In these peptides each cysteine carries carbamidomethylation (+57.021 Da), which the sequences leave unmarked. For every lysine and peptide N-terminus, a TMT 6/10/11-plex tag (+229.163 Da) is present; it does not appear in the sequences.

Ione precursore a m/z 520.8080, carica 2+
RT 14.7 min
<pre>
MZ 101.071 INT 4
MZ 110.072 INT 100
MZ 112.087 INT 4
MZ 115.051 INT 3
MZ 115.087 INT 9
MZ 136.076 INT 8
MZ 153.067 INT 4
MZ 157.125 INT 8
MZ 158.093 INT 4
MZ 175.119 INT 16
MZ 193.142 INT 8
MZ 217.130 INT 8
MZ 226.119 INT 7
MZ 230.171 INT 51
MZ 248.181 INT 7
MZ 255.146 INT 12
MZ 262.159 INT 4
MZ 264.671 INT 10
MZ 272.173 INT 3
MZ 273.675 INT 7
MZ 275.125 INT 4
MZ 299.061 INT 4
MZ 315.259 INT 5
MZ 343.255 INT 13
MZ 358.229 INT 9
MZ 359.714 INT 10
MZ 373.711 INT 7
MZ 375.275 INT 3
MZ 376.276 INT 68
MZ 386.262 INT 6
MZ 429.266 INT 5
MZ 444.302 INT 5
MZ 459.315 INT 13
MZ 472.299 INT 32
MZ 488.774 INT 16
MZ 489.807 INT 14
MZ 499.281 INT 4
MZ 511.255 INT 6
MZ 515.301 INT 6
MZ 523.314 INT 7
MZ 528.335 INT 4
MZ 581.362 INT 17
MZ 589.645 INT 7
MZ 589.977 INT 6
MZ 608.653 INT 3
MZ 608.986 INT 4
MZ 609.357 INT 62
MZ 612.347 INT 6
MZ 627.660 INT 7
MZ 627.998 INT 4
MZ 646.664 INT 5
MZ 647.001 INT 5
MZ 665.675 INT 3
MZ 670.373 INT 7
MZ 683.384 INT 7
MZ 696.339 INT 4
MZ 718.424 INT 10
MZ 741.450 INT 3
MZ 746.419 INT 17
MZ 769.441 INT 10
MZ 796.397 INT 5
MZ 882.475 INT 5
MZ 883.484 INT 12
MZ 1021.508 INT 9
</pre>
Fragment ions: 230.171: intact tag, 175.119: y1, 255.146: y2-NH3, 769.441: b6, 358.229: b1, 670.373: b5, 683.384: y7, 612.347: y6, 429.266: b2, 101.071: Q immonium, 112.087: R-NH3 immonium, 158.093: y1-NH3, 741.450: a6, 272.173: y2
Best candidate: QAPSGVPR (very likely, 90%)
Calculated mass: 1039.5977 Da; Precursor error: +3.6 ppm; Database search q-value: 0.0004; Source protein: Pappalysin 2 (Pappa2, A0A0G2JU68); Location: 102-109; Organism: Rattus norvegicus; Precursor neutral mass: 1039.601 Da; Order not shown by the fragments: P3-G5

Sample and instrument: Origin (species): Rattus norvegicus. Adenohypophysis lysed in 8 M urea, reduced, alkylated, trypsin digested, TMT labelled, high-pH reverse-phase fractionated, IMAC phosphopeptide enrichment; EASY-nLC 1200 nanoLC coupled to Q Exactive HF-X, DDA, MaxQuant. The sample: material: adenohypophysis; multiplexed conditions: negative control and GnRH (gonadorelin) treated. Protein digestion was performed with trypsin. Fragmentation = HCD.